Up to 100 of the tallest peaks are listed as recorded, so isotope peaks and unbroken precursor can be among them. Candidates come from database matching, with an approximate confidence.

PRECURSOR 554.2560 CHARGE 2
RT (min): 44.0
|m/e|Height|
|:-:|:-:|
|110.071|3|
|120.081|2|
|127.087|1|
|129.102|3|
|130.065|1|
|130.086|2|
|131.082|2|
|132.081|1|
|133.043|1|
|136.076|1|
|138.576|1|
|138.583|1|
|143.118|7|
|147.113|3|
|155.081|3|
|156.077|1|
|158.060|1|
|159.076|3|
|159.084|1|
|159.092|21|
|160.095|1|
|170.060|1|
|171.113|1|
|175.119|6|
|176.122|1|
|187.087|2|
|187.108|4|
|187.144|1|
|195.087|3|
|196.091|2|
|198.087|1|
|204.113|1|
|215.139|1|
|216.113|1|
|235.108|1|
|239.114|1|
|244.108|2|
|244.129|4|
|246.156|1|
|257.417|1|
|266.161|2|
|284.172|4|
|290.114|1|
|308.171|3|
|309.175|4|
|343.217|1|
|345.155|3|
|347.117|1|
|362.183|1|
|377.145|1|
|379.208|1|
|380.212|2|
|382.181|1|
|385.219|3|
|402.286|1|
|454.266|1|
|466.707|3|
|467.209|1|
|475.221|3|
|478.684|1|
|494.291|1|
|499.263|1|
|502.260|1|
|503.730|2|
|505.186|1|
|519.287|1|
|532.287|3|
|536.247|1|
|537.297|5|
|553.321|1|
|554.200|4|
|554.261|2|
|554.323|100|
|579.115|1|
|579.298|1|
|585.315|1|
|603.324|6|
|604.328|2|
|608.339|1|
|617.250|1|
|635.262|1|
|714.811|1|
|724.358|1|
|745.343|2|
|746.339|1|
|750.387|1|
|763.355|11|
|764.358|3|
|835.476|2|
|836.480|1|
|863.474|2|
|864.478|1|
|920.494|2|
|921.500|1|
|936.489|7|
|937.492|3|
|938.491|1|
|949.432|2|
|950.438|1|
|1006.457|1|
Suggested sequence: TGWC(cam)AFTHK (0.99)
PTMs: carbamidomethylation on C4; Molecular formula: C50H70N14O13S; Explained intensity: 33%; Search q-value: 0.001; Observed mass: 1106.497 Da; Cleavage: one end was not made by the enzyme; Residues whose order the peaks leave open: none
Peak assignments: 159.09 imm. W, 763.36 y6, 603.32 y5, 284.17 y2, 385.22 y3, 147.11 y1, 466.71 y7-NH3 2+, 764.36 y6 iso1, 159.08 b2, 110.07 imm. H, 532.29 y4, 129.10 y1-H2O, 345.16 b3, 475.22 y7 2+, 244.11 int. GW, 266.16 y2-H2O, 949.43 y7, 130.09 y1-NH3, 131.08 a2, 745.34 y6-H2O, 503.73 y8 2+, 120.08 imm. F, 604.33 y5 iso1, 239.11 int. TH, 216.11 int. GW-CO, 1006.46 y8, 585.32 y5-H2O, 467.21 y7-NH3 2+ iso1, 133.04 imm. C(cam), 160.10 imm. W iso1, 382.18 y6 2+, 950.44 y7 iso1, 347.12 int. WC(cam), 505.19 b4

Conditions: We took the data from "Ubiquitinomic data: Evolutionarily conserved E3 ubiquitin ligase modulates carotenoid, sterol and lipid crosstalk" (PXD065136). organism=Phaffia rhodozyma. Sample details: strain: CBS 6938; genotype: wild type; material: cells; time: 12 h culture; extract: K-ε-GG ubiquitin remnant peptide enrichment. The digesting enzyme was trypsin. Instrument: Q Exactive HF-X, HCD.